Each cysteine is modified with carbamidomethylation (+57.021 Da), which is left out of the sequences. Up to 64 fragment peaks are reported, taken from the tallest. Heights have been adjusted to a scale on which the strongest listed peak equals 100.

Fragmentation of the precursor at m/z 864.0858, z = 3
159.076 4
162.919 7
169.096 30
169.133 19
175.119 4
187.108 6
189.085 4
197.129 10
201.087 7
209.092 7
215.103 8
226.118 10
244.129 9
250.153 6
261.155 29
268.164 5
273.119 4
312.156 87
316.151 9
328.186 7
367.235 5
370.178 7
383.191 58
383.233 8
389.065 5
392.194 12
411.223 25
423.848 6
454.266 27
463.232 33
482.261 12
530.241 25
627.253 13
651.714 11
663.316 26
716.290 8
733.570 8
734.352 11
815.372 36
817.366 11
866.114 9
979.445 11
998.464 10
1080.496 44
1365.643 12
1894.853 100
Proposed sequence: APVDVLTPGSCKDAVTSSAAAEAMNK (almost certain)
Modified residues: only the fixed ones; Calculated monoisotopic mass: 2589.2415 Da; Measured neutral mass: 2589.236 Da; Specificity: one end was not made by the enzyme; Stretches of unproven order: A1-P2, P8-K12, D13-V15, S17-A19, A21-E22, N25-K26
Labelled peaks: 261.155: y2; 392.194: y3; 463.232: y4; 663.316: y6; 734.352: y7; 979.445: y10; 1080.496: y11; 1365.643: y14; 1894.853: y19; 998.464: y20^2+; 169.096: b2; 268.164: b3; 383.191: b4; 482.261: b5; 244.129: y2-NH3; 250.153: b3-H2O; 454.266: a5; 159.076: internal-SA; 169.133: internal-PV-CO; 187.108: internal-VD-CO; 189.085: internal-TS; 197.129: internal-PV; 201.087: internal-AE; 215.103: internal-VD; 312.156: internal-PVD; 328.186: internal-DVL; 411.223: internal-PVDV; 530.241: internal-PGSCK

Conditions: Conditions of this sample: organism: Carassius carassius. Digestion: trypsin. Measured on Q Exactive.